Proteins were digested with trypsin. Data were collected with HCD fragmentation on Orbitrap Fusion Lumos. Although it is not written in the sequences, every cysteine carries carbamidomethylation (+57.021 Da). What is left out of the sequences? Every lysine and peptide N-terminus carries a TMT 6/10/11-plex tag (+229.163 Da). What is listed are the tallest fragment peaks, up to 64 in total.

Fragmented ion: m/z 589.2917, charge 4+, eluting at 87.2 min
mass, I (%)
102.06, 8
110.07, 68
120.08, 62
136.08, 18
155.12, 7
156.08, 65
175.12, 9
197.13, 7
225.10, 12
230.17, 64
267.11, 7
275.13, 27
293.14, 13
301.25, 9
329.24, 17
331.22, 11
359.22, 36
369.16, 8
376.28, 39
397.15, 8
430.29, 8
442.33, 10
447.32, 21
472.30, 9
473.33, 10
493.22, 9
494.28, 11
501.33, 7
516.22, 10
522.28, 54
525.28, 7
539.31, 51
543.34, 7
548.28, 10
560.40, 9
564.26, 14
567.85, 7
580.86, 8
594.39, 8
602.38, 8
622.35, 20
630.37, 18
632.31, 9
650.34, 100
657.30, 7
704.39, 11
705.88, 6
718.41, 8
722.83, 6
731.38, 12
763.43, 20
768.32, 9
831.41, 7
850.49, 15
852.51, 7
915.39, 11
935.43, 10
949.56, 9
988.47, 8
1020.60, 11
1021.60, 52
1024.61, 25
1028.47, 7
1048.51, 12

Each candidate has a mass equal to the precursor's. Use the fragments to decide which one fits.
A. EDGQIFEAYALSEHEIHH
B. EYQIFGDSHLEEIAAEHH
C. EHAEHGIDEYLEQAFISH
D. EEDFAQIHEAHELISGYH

B, sequence EYQIFGDSHLEEIAAEHH. b and y ions matched in the spectrum: 5 for A, 11 for B, 3 for C and 2 for D.

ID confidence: secure, 99%
Peak assignments:
mz,ion
156.08,y1
293.14,y2
493.22,y4
564.26,y5
935.43,y8
1048.51,y9
722.83,y13++
359.22,b1
522.28,b2
650.34,b3
763.43,b4
275.13,y2-H2O
331.22,a1
494.28,a2
622.35,a3
225.10,int SH
267.11,int EH
397.15,int GDSH
102.06,imm. E
110.07,imm. H
120.08,imm. F
136.08,imm. Y
230.17,tag ion